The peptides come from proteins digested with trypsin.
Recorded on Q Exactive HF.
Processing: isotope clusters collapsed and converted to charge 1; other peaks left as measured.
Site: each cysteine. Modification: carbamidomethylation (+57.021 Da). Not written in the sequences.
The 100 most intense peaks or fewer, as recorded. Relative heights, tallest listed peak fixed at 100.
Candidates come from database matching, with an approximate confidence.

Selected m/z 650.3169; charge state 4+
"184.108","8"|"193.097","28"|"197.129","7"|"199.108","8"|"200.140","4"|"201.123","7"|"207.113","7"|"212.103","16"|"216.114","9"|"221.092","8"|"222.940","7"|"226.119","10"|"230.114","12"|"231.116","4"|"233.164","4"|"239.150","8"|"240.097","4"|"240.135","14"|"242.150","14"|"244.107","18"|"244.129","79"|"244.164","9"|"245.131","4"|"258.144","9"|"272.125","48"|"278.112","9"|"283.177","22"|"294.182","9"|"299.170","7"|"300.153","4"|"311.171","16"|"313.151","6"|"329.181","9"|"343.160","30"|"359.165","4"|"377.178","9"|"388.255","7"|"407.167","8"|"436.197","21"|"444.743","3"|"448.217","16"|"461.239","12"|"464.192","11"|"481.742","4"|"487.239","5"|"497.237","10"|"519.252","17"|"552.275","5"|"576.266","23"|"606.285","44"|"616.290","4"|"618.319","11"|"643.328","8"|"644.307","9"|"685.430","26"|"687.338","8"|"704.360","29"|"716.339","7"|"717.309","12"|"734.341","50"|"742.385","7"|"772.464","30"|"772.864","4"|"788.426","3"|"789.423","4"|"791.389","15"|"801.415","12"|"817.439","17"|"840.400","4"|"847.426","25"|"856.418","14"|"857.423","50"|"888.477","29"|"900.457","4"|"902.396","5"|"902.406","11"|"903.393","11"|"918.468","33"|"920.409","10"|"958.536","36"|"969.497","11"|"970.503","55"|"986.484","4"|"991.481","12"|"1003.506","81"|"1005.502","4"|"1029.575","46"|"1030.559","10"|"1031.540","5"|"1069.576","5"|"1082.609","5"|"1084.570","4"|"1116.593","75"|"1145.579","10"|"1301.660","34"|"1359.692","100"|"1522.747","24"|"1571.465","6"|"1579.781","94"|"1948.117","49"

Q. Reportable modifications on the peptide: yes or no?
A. No, none to report.

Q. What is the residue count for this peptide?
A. It contains 23 residues.

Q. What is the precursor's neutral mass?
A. 2597.238 Da = 4 × (m/z − 1.00728).

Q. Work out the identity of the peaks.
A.
y4: 461.239
y5: 576.266
y6: 704.360
y7: 817.439
y8: 888.477
y8++: 444.743
y9: 1003.506
y10: 1116.593
y12: 1359.692
y13: 1522.747
y14: 1579.781
b8: 920.409
y2-H2O: 258.144
y3-H2O: 329.181
y6-NH3: 687.338
y9-NH3: 986.484
b2-H2O: 239.150
b2-NH3: 240.135
b4-NH3: 497.237
b5-H2O: 643.328
b5-NH3: 644.307
b8-H2O: 902.396
b8-NH3: 903.393
internal DGV: 272.125
internal GYG: 278.112
internal GYGW: 464.192

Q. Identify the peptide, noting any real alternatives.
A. QKEQFSDGVGYGWIDALKDNAEK
Confidence: 0.99

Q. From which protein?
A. asparagine synthase (glutamine-hydrolyzing) (BJF96_g2587, A0A2J8E0F2), residues 491 to 513.